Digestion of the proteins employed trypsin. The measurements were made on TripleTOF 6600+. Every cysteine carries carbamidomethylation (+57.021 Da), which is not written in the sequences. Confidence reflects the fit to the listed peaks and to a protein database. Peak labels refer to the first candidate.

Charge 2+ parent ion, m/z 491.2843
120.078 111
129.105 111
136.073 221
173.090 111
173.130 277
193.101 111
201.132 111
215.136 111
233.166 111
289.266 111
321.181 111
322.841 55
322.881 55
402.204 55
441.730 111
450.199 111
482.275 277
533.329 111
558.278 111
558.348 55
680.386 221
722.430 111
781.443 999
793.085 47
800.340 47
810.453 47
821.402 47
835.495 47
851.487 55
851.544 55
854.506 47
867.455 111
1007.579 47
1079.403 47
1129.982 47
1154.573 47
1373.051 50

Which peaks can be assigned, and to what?
321.181 y3 | 533.329 y5 | 680.386 y6 | 781.443 y7 | 173.130 a2 | 482.275 p-H2O 2+ | 120.078 Imm-F

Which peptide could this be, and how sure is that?
SITFVISSK
Reliability: secure, 98%

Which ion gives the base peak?
m/z 781.443, ion y7, the last 7 residues (TFVISSK), charge 1+.

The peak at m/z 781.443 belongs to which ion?
The ion observed at m/z 781.443 is y7. It represents the last 7 residues (TFVISSK), charge 1+.

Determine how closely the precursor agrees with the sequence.
The theoretical value, m/z 491.2844, yields a relative error of -0.2 ppm.